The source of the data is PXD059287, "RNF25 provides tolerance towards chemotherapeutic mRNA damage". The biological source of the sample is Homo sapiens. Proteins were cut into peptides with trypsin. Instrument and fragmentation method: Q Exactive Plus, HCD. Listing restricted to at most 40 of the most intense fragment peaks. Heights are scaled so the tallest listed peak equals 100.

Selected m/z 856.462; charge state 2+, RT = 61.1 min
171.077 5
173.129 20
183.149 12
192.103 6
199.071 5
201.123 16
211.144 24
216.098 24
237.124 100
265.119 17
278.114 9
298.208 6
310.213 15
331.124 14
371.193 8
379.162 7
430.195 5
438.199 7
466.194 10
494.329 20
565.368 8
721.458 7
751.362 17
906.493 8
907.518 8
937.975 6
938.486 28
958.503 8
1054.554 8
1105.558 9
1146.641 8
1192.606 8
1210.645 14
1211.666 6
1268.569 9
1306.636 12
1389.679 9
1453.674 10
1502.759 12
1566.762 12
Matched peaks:
173.129	a2+
201.123	b2+
298.208	y2+
371.193	b4-H2O+
494.329	y4+
565.368	y5+
721.458	y7+
907.518	y9+
1054.554	y10+
1146.641	y12-CH4SO+
1210.645	y12+
Sequences that fit: {"TVTSLGVM[+15.9949]ADGVAPVFK[+4.0251]": "99%"}
Calculated monoisotopic mass: 1710.9164 Da
Matched intensity: 23%
Protein match: WW domain-binding protein 4 (WBP4, O75554)
Protein's organism: Homo sapiens
Precursor neutral mass: 1710.909 Da